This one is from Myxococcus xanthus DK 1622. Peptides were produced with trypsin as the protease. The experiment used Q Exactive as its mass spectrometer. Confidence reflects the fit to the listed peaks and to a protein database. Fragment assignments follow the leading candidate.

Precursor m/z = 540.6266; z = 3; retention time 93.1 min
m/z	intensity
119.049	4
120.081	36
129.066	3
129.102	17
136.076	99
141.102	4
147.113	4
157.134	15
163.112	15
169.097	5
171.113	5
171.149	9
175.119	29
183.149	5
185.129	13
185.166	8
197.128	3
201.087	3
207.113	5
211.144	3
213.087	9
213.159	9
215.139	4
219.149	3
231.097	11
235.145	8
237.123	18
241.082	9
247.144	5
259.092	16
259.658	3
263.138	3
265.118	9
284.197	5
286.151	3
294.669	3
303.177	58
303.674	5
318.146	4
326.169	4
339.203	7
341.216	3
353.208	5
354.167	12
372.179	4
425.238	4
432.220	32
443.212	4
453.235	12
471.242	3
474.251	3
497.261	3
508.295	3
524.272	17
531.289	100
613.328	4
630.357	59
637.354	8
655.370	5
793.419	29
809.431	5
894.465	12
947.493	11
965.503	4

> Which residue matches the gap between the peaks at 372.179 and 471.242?
Between the peaks lies a gap of 99.063, matching valine (V), for which the residue mass is 99.068.

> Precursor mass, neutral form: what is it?
1618.858 Da. Working: subtract the proton mass 1.00728 from the m/z, then multiply by 3.

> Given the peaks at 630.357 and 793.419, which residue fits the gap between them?
The match is tyrosine (Y): gap 163.062, residue mass 163.063.

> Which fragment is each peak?
ion	m/z
y1+ +R	175.12
y2+ +Q	303.18
y3+ +E	432.22
y4+ +V	531.29
y5+ +V	630.36
y6+ +Y	793.42
y7+ +T	894.47
y8+ +A	965.50
b2+ +EE	259.09
b3+ +L	372.18
b4+ +V	471.24
b6+ +AL	655.37
y2-NH3+	286.15
y5-NH3+	613.33
y8-H2O+	947.49
y8-H2O++	474.25
b2-H2O+	241.08
b3-H2O+	354.17
b4-H2O+	453.24
b5-H2O+	524.27
b6-H2O+	637.35
b8-H2O+	809.43
a2+	231.10
AL-CO internal	157.13
VA internal	171.11
AL internal	185.13
LV-CO internal	185.17
LV internal	213.16
YV-CO internal	235.15
TY-CO internal	237.12
YV internal	263.14
TY internal	265.12
LVA internal	284.20
Y immonium	136.08

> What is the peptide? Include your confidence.
EELVALATYVVEQR
ID confidence: 0.99

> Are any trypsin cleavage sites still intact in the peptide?
No missed sites.

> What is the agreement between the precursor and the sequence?
+0.8 ppm, based on a calculated m/z of 540.6262.

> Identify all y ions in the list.
y1, y2, y3, y4, y5, y6, y7 and y8.